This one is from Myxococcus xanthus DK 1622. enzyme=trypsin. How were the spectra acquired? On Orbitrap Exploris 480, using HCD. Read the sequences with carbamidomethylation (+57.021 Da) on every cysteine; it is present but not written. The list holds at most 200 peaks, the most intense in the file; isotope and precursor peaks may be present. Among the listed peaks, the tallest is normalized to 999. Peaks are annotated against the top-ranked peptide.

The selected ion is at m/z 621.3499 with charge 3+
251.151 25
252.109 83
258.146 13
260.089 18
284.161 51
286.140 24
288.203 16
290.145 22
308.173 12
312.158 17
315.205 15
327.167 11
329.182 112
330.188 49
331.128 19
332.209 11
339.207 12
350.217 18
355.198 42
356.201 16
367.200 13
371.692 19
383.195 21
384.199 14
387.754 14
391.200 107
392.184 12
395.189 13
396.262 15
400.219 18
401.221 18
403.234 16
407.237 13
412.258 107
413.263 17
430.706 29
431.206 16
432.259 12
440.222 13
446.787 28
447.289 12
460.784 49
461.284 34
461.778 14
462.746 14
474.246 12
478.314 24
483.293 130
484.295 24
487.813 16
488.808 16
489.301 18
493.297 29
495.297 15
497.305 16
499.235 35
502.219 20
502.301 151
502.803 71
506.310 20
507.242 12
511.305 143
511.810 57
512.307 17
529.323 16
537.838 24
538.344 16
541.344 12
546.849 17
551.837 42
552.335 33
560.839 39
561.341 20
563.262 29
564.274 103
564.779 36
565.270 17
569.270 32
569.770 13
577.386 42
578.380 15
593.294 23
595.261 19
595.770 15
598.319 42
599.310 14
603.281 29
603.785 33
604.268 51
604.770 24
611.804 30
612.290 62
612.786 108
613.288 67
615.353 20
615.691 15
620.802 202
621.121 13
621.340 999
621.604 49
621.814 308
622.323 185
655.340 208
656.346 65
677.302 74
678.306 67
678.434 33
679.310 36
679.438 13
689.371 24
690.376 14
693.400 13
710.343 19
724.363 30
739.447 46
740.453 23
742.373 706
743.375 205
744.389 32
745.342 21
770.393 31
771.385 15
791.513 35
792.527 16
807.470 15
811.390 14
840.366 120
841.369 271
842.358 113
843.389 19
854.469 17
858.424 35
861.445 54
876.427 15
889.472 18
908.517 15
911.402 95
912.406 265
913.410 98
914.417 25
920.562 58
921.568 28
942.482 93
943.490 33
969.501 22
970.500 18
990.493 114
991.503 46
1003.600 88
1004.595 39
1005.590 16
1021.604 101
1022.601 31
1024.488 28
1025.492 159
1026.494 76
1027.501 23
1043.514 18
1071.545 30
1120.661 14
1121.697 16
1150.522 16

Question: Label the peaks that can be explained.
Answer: y3 315.205 | y4 412.258 | y5 483.293 | y6 598.319 | y7 655.340 | y8 742.373 | y8^2 371.692 | y10 942.482 | y11 1071.545 | b4 478.314 | b5 577.386 | b6 678.434 | b7 791.513 | b7^2 396.262 | b8 920.562 | b8^2 460.784 | b9 1021.604 | b9^2 511.305 | b10 1120.661 | b10^2 560.839 | y8-H2O 724.363 | y10-H2O^2 462.746 | b7-NH3^2 387.754 | b9-H2O 1003.600 | b9-H2O^2 502.301 | b10-H2O^2 551.837 | p-H2O^3 615.353 | internal HL 251.151 | internal SGD 260.089 | internal SGDA 331.128 | internal HLV 350.217 | y4+i 413.263 | b8^2+i 461.284 | y5+i 484.295 | b9-H2O^2+i 502.803 | b9^2+i 511.810 | b9^2+2i 512.307 | b10-H2O^2+i 552.335 | b10^2+i 561.341 | p-H2O^3+i 615.691 | y7+i 656.346 | b6+i 679.438 | y8+i 743.375 | b8+i 921.568 | y10+i 943.490 | b9-H2O+i 1004.595 | b9-H2O+2i 1005.590 | b9+i 1022.601

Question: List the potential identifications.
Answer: VKHLVTLETVSGDAPAPK (confidence 99%)
Probable co-eluting peptide: TNLAYNCLDR (2+, m/z 620.29): y2 290.145 | b3 329.182 | b4 400.219 | y4 563.262 | y5 677.302 | y6 840.366 | y7 911.402 | y8 1024.488